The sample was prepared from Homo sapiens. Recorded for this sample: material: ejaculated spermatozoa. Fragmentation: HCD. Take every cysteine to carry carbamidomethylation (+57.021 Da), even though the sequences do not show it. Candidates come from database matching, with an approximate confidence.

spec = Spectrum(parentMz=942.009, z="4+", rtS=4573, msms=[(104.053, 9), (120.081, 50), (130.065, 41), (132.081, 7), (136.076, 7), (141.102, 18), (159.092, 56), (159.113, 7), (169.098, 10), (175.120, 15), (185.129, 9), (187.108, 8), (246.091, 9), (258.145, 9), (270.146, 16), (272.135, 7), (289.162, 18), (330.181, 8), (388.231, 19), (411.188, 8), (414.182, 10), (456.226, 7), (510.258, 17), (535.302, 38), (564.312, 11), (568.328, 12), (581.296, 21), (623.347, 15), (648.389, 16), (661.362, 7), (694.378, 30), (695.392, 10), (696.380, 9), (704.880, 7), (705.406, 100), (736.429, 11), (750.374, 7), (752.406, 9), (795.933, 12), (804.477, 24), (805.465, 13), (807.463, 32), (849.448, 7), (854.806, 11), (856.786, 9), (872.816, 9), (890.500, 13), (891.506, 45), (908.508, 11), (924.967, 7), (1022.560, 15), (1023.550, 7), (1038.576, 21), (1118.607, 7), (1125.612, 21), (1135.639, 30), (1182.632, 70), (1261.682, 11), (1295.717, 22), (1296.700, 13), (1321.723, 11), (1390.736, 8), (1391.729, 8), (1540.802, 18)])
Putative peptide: APPSEVLLTNLWSLSVAIFSVGGMIGSFSVGLFVNR
Match confidence: 0.99
Theoretical neutral mass: 3764.0011 Da
Organism: Homo sapiens
Precursor neutral mass: 3764.007 Da
Interpreted peaks: {"175.120": "y1", "289.162": "y2", "388.231": "y3", "535.302": "y4", "648.389": "y5", "705.406": "y6", "804.477": "y7", "891.506": "y8", "1038.576": "y9", "1125.612": "y10", "1182.632": "y11", "1295.717": "y12", "1540.802": "y15", "169.098": "b2", "581.296": "b6", "694.378": "b7", "807.463": "b8", "908.508": "b9", "1022.560": "b10", "1135.639": "b11", "1321.723": "b12", "272.135": "y2-NH3", "704.880": "y13-H2O++", "890.500": "b9-H2O", "1118.607": "b11-NH3", "1390.736": "b13-H2O", "1391.729": "b13-NH3", "141.102": "a2", "159.113": "int(SV-CO)", "185.129": "int(AI)", "187.108": "int(SV)", "246.091": "int(GGM)", "258.145": "int(SVA)", "411.188": "int(PPSE)", "510.258": "int(PPSEV)", "623.347": "int(PPSEVL)", "104.053": "immonium M", "120.081": "immonium F", "159.092": "immonium W"}